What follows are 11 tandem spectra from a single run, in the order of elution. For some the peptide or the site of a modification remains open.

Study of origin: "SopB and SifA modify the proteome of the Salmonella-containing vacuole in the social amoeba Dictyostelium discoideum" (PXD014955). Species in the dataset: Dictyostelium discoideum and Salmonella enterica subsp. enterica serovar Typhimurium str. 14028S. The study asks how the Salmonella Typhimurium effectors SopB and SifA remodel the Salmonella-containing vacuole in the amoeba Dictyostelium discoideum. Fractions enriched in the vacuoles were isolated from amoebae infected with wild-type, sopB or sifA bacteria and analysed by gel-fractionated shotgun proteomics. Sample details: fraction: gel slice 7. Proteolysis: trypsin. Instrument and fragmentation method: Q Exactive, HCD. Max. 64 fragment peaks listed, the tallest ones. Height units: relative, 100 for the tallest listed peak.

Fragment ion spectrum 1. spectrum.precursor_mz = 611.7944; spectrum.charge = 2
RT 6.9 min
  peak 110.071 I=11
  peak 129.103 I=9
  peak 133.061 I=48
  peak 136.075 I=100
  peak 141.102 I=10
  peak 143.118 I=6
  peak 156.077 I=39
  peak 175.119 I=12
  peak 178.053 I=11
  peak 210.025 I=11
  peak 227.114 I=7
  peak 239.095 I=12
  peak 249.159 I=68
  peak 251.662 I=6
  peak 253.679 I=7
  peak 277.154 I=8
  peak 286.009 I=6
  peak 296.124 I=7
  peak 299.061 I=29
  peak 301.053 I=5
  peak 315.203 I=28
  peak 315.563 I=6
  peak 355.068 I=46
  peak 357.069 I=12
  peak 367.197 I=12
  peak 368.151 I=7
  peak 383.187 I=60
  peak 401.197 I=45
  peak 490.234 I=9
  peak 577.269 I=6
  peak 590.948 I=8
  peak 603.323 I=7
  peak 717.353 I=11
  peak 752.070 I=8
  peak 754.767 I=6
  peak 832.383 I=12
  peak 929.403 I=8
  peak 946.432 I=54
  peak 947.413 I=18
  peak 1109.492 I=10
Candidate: IYNN[+0.9840]NLNSNR
Conf.: more likely than not
Could also be: IYNNN[+0.9840]LNSNR - less likely; IYN[+0.9840]NNLNSNR - less likely
Localization is not certain.
Fragment annotation, taking the likeliest candidate: 136.075 [imm. Y] | 175.119 [y1] | 249.159 [a2] | 277.154 [b2] | 490.234 [y4] | 603.323 [y5] | 717.353 [y6] | 832.383 [y7] | 929.403 [y8-NH3] | 946.432 [y8] | 1109.492 [y9]

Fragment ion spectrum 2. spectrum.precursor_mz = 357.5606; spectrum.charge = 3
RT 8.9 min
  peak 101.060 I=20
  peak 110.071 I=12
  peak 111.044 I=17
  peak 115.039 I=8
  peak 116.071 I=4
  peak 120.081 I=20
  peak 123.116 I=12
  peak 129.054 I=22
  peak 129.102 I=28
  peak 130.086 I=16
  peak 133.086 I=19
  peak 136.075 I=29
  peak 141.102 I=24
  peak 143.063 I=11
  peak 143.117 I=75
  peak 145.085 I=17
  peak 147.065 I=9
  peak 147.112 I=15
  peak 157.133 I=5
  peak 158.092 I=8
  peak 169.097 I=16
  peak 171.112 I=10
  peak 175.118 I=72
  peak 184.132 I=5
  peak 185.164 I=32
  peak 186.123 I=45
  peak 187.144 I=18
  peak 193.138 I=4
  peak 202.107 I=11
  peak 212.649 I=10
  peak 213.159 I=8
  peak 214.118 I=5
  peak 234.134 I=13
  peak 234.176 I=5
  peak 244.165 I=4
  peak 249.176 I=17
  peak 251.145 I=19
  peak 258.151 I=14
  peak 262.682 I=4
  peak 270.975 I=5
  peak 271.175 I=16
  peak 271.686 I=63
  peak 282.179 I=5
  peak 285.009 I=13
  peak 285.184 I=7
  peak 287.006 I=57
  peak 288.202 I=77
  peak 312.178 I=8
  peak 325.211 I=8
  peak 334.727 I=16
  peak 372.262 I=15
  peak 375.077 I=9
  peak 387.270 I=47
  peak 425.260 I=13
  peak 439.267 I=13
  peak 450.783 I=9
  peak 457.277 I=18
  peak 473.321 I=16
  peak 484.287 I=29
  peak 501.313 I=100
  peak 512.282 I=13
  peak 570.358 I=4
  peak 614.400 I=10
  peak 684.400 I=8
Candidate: GIK[+57.0215]TINVIR
Conf.: about even
Could also be: [+57.0215]-GIKTINVIR - less likely
Localization is not certain.
Fragment annotation, taking the likeliest candidate: 143.117 [a2] | 158.092 [y1-NH3] | 171.112 [b2] | 175.118 [y1] | 271.175 [y2-NH3] | 288.202 [y2] | 387.270 [y3] | 439.267 [b4-H2O] | 450.783 [y7²⁺] | 457.277 [b4] | 484.287 [y4-NH3] | 501.313 [y4] | 570.358 [b5] | 614.400 [y5] | 684.400 [b6]

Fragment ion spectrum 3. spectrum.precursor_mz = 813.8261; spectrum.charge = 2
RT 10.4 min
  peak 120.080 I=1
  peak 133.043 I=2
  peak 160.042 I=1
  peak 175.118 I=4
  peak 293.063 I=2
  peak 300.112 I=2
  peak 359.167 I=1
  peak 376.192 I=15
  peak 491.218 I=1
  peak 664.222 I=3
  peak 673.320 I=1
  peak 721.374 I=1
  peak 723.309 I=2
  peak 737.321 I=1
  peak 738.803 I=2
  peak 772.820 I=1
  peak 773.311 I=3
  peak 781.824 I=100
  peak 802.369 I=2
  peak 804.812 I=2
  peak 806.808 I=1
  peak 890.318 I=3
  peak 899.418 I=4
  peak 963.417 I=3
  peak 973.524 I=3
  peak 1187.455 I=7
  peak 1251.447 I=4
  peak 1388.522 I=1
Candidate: C[+39.9949]GFC[+57.0215]RPEM[+15.9949]VDSNR
Conf.: less likely
Fragment annotation: 120.080 [imm. F] | 133.043 [imm. C(cam)] | 175.118 [y1] | 359.167 [y3-NH3] | 376.192 [y3] | 491.218 [y4] | 664.222 [b5] | 673.320 [y6-CH4SO] | 737.321 [y6] | 781.824 [precursor-CH4SO²⁺] | 802.369 [y7-CH4SO] | 804.812 [precursor-H2O²⁺] | 890.318 [b7] | 899.418 [y8-CH4SO] | 963.417 [y8] | 1187.455 [b10-CH4SO] | 1251.447 [b10] | 1388.522 [b12-CH4SO]

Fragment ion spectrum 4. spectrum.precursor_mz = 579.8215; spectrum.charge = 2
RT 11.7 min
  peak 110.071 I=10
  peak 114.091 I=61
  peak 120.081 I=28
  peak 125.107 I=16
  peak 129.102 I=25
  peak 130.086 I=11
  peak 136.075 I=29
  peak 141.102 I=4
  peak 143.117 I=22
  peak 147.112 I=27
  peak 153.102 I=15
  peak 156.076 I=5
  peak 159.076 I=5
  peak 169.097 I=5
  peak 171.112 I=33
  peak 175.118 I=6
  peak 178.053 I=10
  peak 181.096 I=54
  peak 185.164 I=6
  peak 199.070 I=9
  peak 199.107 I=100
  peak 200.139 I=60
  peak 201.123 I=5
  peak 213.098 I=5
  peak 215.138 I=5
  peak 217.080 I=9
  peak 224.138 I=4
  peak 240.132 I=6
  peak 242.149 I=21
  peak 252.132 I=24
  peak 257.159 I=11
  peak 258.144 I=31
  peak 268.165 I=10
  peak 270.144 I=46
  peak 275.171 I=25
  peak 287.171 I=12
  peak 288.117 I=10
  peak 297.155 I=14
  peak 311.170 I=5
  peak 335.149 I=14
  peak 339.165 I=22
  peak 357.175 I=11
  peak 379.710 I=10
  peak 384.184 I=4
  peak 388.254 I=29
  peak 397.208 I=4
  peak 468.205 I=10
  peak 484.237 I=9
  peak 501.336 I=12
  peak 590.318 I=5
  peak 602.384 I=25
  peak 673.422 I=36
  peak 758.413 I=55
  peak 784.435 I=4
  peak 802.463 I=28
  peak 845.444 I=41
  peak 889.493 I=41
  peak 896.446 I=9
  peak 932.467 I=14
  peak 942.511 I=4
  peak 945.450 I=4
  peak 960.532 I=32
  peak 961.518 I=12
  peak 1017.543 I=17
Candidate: [+42.0106]-VGASEATLLQK
Conf.: highly likely
Modifications: acetylation on the N-terminus
Precursor error: -0.7 ppm
Intensity explained: 61%
Fragment annotation: 114.091 [a1] | 129.102 [y1-H2O] | 130.086 [y1-NH3] | 147.112 [y1] | 159.076 [AS internal] | 171.112 [a2] | 181.096 [b2-H2O] | 199.070 [SE-H2O internal] | 199.107 [b2] | 215.138 [TL internal] | 217.080 [SE internal] | 242.149 [a3] | 252.132 [b3-H2O] | 257.159 [y2-H2O] | 258.144 [y2-NH3] | 270.144 [b3] | 275.171 [y2] | 288.117 [ASE internal] | 339.165 [b4-H2O] | 357.175 [b4] | 388.254 [y3] | 468.205 [b5-H2O] | 501.336 [y4] | 602.384 [y5] | 673.422 [y6] | 802.463 [y7] | 889.493 [y8] | 960.532 [y9]

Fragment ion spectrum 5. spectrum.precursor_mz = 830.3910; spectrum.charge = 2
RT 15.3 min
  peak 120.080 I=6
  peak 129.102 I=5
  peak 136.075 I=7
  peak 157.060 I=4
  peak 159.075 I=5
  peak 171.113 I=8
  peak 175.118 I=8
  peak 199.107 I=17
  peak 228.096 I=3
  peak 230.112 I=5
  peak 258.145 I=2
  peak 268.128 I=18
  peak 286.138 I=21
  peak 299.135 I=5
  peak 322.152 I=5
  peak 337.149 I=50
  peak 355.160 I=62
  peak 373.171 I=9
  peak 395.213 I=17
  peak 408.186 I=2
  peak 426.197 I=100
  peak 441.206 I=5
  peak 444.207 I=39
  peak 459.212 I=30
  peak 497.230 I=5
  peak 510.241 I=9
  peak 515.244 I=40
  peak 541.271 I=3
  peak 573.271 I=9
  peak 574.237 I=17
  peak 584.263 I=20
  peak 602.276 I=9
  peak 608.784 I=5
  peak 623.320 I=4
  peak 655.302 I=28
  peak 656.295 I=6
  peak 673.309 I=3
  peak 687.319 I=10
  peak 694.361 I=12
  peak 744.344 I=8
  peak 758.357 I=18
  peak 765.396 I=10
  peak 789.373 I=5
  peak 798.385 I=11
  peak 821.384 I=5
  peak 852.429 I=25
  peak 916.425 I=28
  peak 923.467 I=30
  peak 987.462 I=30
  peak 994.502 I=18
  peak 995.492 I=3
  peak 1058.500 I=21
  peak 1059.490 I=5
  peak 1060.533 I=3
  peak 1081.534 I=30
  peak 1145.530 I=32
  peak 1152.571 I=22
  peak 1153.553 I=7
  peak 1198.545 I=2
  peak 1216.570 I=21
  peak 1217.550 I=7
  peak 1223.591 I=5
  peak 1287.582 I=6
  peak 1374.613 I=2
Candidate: [+27.9949]-GLSSAASAASAAIDHM[+15.9949]R
Conf.: highly likely
Modifications: formylation on the N-terminus and oxidation on M16
Precursor error: -0.5 ppm
Intensity explained: 86%
Fragment annotation: 159.075 [SA internal] | 171.113 [a2] | 175.118 [y1] | 199.107 [b2] | 230.112 [SAA internal] | 258.145 [a3] | 268.128 [b3-H2O] | 286.138 [b3] | 322.152 [y2] | 355.160 [b4-H2O] | 373.171 [b4] | 395.213 [y3-CH4SO] | 426.197 [b5-H2O] | 444.207 [b5] | 459.212 [y3] | 497.230 [b6-H2O] | 510.241 [y4-CH4SO] | 515.244 [b6] | 541.271 [y11-CH4SO²⁺] | 573.271 [y11²⁺] | 574.237 [y4] | 584.263 [b7-H2O] | 602.276 [b7] | 608.784 [y12²⁺] | 623.320 [y5-CH4SO] | 655.302 [b8-H2O] | 673.309 [b8] | 687.319 [y5] | 694.361 [y6-CH4SO] | 744.344 [b9] | 758.357 [y6] | 765.396 [y7-CH4SO] | 798.385 [precursor-CH4SO²⁺] | 821.384 [precursor-H2O²⁺] | 852.429 [y8-CH4SO] | 916.425 [y8] | 923.467 [y9-CH4SO] | 987.462 [y9] | 994.502 [y10-CH4SO] | 1058.500 [y10] | 1081.534 [y11-CH4SO] | 1145.530 [y11] | 1152.571 [y12-CH4SO] | 1198.545 [y12-H2O] | 1216.570 [y12]

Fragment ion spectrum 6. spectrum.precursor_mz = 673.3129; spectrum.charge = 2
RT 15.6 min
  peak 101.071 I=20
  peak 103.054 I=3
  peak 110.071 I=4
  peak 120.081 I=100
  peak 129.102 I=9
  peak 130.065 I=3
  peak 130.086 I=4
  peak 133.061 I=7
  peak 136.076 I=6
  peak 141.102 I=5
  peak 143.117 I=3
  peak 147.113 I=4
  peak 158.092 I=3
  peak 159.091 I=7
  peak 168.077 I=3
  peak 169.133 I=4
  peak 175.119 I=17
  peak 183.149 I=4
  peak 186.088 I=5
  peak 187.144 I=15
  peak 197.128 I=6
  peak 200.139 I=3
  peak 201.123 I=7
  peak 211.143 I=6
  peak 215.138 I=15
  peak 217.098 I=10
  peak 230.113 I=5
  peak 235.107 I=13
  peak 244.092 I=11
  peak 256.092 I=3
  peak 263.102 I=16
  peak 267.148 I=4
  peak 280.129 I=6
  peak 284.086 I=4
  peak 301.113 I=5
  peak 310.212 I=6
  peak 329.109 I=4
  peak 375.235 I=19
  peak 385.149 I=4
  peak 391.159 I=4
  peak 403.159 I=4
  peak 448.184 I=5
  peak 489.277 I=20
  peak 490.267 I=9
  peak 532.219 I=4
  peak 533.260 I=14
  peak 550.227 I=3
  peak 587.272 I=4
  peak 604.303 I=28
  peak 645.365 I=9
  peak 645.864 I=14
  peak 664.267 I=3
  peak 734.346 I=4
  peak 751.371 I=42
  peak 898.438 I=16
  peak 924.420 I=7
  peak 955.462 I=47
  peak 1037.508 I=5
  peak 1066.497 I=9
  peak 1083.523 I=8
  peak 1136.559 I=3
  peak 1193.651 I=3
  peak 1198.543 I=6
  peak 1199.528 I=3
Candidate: FDQGFFN[+0.9840]NSIR
Conf.: about even
Could also be: FDQGFFNN[+0.9840]SIR - about even
Localization is not certain.
Fragment annotation, taking the likeliest candidate: 101.071 [imm. Q] | 120.081 [imm. F] | 158.092 [y1-NH3] | 175.119 [y1] | 186.088 [QG internal] | 201.123 [SI internal] | 235.107 [a2] | 244.092 [DQ internal] | 263.102 [b2] | 301.113 [DQG internal] | 375.235 [y3] | 391.159 [b3] | 448.184 [b4] | 489.277 [y4] | 533.260 [y9-H2O²⁺] | 587.272 [y5-NH3] | 604.303 [y5] | 734.346 [y6-NH3] | 751.371 [y6] | 898.438 [y7] | 955.462 [y8] | 1066.497 [y9-NH3] | 1083.523 [y9] | 1198.543 [y10]

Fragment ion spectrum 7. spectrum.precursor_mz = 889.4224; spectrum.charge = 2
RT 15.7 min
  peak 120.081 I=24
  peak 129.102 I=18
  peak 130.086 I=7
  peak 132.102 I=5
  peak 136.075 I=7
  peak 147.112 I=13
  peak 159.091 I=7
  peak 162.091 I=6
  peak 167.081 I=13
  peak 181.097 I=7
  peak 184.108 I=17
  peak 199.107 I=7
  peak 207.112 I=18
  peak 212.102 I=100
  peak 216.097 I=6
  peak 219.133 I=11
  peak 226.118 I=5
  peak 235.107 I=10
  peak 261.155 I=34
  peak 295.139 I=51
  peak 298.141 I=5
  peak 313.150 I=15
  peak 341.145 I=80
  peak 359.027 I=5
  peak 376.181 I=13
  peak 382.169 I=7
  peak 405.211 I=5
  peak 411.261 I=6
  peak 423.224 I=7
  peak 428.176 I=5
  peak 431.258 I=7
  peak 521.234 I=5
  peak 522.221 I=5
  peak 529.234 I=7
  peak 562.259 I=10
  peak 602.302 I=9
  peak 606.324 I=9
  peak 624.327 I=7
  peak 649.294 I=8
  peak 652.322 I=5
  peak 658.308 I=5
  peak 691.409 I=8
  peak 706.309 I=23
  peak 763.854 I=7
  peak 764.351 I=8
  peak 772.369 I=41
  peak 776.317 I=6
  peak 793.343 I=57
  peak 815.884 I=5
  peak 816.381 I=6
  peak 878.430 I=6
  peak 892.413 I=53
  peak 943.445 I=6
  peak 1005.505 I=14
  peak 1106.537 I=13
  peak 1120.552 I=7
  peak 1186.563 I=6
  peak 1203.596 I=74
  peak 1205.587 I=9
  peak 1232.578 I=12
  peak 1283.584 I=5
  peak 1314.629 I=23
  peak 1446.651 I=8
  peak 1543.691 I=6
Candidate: FSPNT[+27.9949]PTIVSGSWDNK
Conf.: highly likely
Modifications: formylation on T5
Precursor error: -0.9 ppm
Intensity explained: 74%
Fragment annotation: 120.081 [imm. F] | 129.102 [y1-H2O] | 130.086 [y1-NH3] | 147.112 [y1] | 159.091 [imm. W] | 181.097 [PT-H2O internal] | 184.108 [PN-CO internal] | 199.107 [PT internal] | 207.112 [a2] | 212.102 [PN internal] | 235.107 [b2] | 261.155 [y2] | 341.145 [PNT[+27.9949] internal] | 376.181 [y3] | 411.261 [PTIV internal] | 428.176 [SPNT[+27.9949] internal] | 562.259 [y4] | 602.302 [y11²⁺] | 649.294 [y5] | 658.308 [y12-NH3²⁺] | 706.309 [y6] | 763.854 [y14-NH3²⁺] | 764.351 [y14-NH3²⁺ 13C] | 772.369 [y14²⁺] | 776.317 [y7-NH3] | 793.343 [y7] | 815.884 [y15²⁺] | 816.381 [y15²⁺ 13C] | 892.413 [y8] | 1005.505 [y9] | 1106.537 [y10] | 1186.563 [y11-NH3] | 1203.596 [y11] | 1314.629 [y12-H2O]

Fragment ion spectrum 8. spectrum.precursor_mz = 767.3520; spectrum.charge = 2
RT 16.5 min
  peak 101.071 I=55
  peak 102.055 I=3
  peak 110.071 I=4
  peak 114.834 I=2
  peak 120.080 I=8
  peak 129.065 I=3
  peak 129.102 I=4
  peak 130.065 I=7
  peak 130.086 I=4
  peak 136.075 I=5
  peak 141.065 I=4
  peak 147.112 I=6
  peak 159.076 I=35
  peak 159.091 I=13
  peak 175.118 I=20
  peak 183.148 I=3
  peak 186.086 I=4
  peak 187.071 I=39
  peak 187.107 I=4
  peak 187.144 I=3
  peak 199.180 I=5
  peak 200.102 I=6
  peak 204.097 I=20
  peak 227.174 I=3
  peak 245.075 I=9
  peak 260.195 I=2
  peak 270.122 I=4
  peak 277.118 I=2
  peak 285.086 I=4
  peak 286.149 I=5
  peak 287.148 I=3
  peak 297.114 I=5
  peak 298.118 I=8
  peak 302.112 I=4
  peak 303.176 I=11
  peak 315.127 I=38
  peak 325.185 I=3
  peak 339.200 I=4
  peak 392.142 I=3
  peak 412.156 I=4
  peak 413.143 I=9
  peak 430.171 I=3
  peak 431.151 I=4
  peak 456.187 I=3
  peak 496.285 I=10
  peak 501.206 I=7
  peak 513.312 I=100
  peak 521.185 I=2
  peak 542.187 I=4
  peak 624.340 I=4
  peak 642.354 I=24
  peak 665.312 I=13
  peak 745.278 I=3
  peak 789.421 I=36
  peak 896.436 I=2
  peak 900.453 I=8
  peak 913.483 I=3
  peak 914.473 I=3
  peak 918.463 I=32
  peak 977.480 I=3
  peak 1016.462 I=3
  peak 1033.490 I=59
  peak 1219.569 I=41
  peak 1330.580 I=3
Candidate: N[+0.9840]AQWDEFEPIQR
Conf.: highly likely
Modifications: deamidation on N1
Precursor error: -0.1 ppm
Intensity explained: 82%
Fragment annotation: 101.071 [imm. Q] | 102.055 [imm. E] | 120.080 [imm. F] | 159.076 [a2] | 159.091 [imm. W] | 175.118 [y1] | 187.071 [b2] | 200.102 [AQ internal] | 245.075 [DE internal] | 277.118 [EF internal] | 286.149 [y2-NH3] | 302.112 [WD internal] | 303.176 [y2] | 315.127 [b3] | 339.200 [PIQ internal] | 392.142 [DEF internal] | 413.143 [WDE-H2O internal] | 430.171 [QWD internal] | 431.151 [WDE internal] | 496.285 [y4-NH3] | 501.206 [b4] | 513.312 [y4] | 521.185 [DEFE internal] | 624.340 [y5-H2O] | 642.354 [y5] | 665.312 [y10-H2O²⁺] | 745.278 [b6] | 789.421 [y6] | 900.453 [y7-H2O] | 918.463 [y7] | 1016.462 [y8-NH3] | 1033.490 [y8] | 1219.569 [y9]

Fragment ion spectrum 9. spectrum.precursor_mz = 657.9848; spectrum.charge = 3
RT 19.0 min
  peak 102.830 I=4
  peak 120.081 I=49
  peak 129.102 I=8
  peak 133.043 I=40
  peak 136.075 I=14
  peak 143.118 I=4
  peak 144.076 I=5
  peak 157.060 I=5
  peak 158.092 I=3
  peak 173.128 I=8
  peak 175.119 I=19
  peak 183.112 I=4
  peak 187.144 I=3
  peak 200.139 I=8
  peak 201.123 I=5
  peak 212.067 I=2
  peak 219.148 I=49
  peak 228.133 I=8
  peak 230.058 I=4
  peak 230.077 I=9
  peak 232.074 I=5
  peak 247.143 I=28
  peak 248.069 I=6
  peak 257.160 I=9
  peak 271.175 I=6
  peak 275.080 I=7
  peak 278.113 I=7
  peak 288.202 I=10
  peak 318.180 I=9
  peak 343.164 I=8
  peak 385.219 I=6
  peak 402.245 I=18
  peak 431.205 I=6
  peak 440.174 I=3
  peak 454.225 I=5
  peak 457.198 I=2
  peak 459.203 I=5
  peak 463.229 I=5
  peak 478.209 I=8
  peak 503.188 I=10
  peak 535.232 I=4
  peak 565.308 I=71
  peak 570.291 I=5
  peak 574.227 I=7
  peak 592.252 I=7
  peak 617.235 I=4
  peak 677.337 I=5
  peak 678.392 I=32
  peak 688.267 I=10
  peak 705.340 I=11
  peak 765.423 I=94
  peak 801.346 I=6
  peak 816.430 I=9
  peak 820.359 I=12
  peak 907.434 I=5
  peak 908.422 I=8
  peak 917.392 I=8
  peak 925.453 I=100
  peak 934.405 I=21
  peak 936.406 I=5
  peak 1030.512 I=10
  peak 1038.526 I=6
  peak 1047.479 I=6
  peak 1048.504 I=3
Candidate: FVAC[+57.0215]GGLDNIC[+57.0215]SIYNLR
Conf.: almost certain
Modifications: carbamidomethylation on C4 and carbamidomethylation on C11
Precursor error: -0.9 ppm
Intensity explained: 85%
Fragment annotation: 120.081 [imm. F] | 133.043 [imm. C(cam)] | 136.075 [imm. Y] | 158.092 [y1-NH3] | 173.128 [SI-CO internal] | 175.119 [y1] | 183.112 [SI-H2O internal] | 200.139 [NI-CO internal] | 201.123 [SI internal] | 219.148 [a2] | 228.133 [NI internal] | 230.058 [C[+57.0215]S-H2O internal] | 230.077 [DN internal] | 232.074 [AC[+57.0215] internal] | 247.143 [b2] | 248.069 [C[+57.0215]S internal] | 271.175 [y2-NH3] | 275.080 [C[+57.0215]GG internal] | 278.113 [YN internal] | 288.202 [y2] | 318.180 [b3] | 385.219 [y3-NH3] | 402.245 [y3] | 454.225 [y7-H2O²⁺] | 463.229 [y7²⁺] | 478.209 [b4] | 503.188 [DNIC[+57.0215] internal] | 535.232 [b5] | 565.308 [y4] | 592.252 [b6] | 677.337 [a7] | 678.392 [y5] | 705.340 [b7] | 765.423 [y6] | 820.359 [b8] | 907.434 [y7-H2O] | 908.422 [y7-NH3] | 925.453 [y7] | 934.405 [b9] | 1038.526 [y8] | 1047.479 [b10]

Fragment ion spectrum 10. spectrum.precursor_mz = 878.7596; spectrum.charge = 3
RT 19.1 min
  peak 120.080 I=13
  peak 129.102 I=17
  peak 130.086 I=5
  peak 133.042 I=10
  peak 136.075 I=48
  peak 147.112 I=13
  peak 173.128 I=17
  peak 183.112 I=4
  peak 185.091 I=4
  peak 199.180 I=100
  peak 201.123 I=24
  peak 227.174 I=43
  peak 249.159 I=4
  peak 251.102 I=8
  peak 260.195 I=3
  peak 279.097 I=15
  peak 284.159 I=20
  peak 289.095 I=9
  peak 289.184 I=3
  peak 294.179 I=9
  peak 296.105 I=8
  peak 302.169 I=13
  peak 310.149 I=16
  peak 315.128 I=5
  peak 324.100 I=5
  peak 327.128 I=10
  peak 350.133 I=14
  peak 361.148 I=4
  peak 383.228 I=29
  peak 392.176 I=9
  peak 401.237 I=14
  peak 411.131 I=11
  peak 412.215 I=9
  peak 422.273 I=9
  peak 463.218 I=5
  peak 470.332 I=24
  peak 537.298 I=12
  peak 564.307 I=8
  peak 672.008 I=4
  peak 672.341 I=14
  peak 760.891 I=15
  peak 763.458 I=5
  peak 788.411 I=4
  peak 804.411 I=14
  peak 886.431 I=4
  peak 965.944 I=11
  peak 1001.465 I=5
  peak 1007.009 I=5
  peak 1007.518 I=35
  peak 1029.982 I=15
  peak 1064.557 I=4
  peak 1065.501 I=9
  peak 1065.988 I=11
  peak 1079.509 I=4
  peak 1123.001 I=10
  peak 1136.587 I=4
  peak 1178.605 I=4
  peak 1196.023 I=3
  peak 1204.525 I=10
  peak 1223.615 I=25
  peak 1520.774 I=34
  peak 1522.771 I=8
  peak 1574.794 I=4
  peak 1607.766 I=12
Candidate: IIYDAGAC[+57.0215]YSPSISEEDLIN[+0.9840]KFK
Conf.: almost certain
Modifications: carbamidomethylation on C8 and deamidation on N20
Precursor error: -0.0 ppm
Intensity explained: 72%
Fragment annotation: 120.080 [imm. F] | 129.102 [y1-H2O] | 130.086 [y1-NH3] | 133.042 [imm. C(cam)] | 136.075 [imm. Y] | 147.112 [y1] | 173.128 [SI-CO internal] | 183.112 [SI-H2O internal] | 185.091 [SP internal] | 199.180 [a2] | 201.123 [SI internal] | 227.174 [b2] | 251.102 [YS internal] | 279.097 [YD internal] | 289.095 [GAC[+57.0215] internal] | 294.179 [y2] | 296.105 [C[+57.0215]Y-CO internal] | 315.128 [DAGA internal] | 324.100 [C[+57.0215]Y internal] | 350.133 [YDA internal] | 392.176 [IYD internal] | 411.131 [C[+57.0215]YS internal] | 422.273 [y3] | 463.218 [IYDA internal] | 537.298 [y4] | 760.891 [y13²⁺] | 763.458 [y6] | 804.411 [y14²⁺] | 965.944 [y16²⁺] | 1001.465 [y17²⁺] | 1007.518 [y8] | 1029.982 [y18²⁺] | 1065.501 [y19²⁺] | 1123.001 [y20²⁺] | 1136.587 [y9] | 1196.023 [y21-NH3²⁺] | 1204.525 [y21²⁺] | 1223.615 [y10] | 1520.774 [y13]

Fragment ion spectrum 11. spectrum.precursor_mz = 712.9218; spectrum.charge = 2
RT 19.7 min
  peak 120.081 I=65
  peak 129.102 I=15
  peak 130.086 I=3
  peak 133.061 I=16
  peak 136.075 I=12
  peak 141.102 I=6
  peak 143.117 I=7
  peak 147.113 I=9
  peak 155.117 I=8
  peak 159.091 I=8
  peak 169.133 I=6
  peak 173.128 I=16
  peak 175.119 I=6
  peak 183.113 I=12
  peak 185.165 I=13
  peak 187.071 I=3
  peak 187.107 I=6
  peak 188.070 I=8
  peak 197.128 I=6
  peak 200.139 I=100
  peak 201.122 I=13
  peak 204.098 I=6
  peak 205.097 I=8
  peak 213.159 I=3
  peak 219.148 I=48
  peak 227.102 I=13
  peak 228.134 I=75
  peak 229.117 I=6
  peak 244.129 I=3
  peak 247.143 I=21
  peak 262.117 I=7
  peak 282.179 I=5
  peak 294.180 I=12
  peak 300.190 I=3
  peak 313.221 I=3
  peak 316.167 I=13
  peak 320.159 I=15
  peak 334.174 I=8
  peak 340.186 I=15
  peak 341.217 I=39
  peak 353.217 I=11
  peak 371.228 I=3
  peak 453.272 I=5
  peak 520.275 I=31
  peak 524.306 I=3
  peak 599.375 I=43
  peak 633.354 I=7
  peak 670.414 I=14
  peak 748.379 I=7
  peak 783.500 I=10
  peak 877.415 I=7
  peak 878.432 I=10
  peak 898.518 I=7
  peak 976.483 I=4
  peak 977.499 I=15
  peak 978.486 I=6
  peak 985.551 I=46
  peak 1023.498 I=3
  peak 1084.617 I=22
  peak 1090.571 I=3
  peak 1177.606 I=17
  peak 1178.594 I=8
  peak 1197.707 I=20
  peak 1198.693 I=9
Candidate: NILVSDIAPQ[+0.9840]LLK
Conf.: highly likely
Modifications: deamidation on Q10
Precursor error: +0.3 ppm
Intensity explained: 52%
Fragment annotation: 129.102 [y1-H2O] | 130.086 [y1-NH3] | 147.113 [y1] | 185.165 [LV-CO internal] | 187.107 [VS internal] | 200.139 [a2] | 201.122 [DI-CO internal] | 213.159 [LV internal] | 227.102 [PQ[+0.9840] internal] | 228.134 [b2] | 229.117 [DI internal] | 282.179 [IAP internal] | 300.190 [LVS internal] | 313.221 [a3] | 340.186 [PQ[+0.9840]L internal] | 341.217 [b3] | 453.272 [PQ[+0.9840]LL internal] | 599.375 [y5] | 670.414 [y6] | 783.500 [y7] | 898.518 [y8] | 985.551 [y9] | 1084.617 [y10] | 1197.707 [y11]